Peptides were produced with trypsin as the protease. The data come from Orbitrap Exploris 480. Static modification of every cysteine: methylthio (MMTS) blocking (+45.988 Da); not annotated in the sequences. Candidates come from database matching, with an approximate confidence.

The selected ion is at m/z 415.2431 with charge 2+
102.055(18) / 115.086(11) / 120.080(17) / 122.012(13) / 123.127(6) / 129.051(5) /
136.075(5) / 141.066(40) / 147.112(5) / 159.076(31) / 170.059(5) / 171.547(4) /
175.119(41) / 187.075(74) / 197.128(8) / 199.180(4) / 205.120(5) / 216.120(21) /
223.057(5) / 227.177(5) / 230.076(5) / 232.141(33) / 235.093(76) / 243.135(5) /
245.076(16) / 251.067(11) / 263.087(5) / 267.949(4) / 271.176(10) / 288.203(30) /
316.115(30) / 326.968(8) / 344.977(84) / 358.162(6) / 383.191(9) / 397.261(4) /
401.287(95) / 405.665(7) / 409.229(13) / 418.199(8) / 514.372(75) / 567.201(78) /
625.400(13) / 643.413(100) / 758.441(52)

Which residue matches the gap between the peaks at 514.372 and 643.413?
Delta = 129.041; match: glutamate (E) (residue mass 129.043).

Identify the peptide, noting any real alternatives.
ADEIIIR, probability 99%

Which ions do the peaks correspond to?
102.055: imm(E)
159.076: a2
175.119: y1
199.180: int II-CO
227.177: int II
243.135: int EI
245.076: int DE
271.176: y2-NH3
288.203: y2
316.115: b3
358.162: int DEI
401.287: y3
514.372: y4
625.400: y5-H2O
643.413: y5
758.441: y6

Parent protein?
Uromodulin (UMOD, P07911), residues 409 to 415 (not unique: other genes encoding it, 1).

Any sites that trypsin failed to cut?
No, none.

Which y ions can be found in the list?
y1, y2, y3, y4, y5 and y6.